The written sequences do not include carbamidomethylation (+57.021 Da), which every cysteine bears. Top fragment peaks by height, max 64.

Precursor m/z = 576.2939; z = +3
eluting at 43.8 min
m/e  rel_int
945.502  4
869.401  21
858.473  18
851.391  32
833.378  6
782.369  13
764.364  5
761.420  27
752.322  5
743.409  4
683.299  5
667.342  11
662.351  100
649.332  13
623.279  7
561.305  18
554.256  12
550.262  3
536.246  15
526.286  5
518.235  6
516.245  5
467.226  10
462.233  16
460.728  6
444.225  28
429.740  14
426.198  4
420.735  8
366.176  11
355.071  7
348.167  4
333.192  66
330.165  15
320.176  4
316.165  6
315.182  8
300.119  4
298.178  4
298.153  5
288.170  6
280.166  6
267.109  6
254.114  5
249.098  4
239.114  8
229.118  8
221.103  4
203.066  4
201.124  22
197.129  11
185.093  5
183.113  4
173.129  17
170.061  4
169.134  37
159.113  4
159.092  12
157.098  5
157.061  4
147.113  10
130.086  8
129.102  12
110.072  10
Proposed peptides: {"VEHTSLDSPVTVEWK": "almost certain"}
Formula: C77H119N19O26
Precursor mass error: +1.4 ppm
Share of listed intensity explained: 87%
Bond coverage: 13 of 14
Species: Homo sapiens
Neutral mass: 1725.860 Da
Peak identities: y1 at 147.113, y2 at 333.192, y3 at 462.233, y4 at 561.305, y5 at 662.351, y6 at 761.420, y7 at 858.473, y7++ at 429.740, y8 at 945.502, b2 at 229.118, b3 at 366.176, b4 at 467.226, b5 at 554.256, b6 at 667.342, b7 at 782.369, b8 at 869.401, y1-H2O at 129.102, y1-NH3 at 130.086, y2-H2O at 315.182, y2-NH3 at 316.165, y3-H2O at 444.225, y6-H2O at 743.409, y7-H2O++ at 420.735, b3-H2O at 348.167, b5-H2O at 536.246, b6-H2O at 649.332, b7-H2O at 764.364, b8-H2O at 851.391, b8-H2O++ at 426.198, a2 at 201.124, int(SP-CO) at 157.098, int(PV-CO) at 169.134, int(SP) at 185.093, int(PV) at 197.129, int(DS) at 203.066, int(HT-H2O) at 221.103, int(HT) at 239.114, int(EH-H2O) at 249.098, int(EH) at 267.109, int(PVT-H2O) at 280.166, int(PVT) at 298.178, int(DSP) at 300.119, int(TVE) at 330.165, int(TVEW) at 516.245, int(PVTVE) at 526.286, imm. H at 110.072, imm. W at 159.092

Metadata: Sampled organism(s): Homo sapiens. Fragmentation: HCD.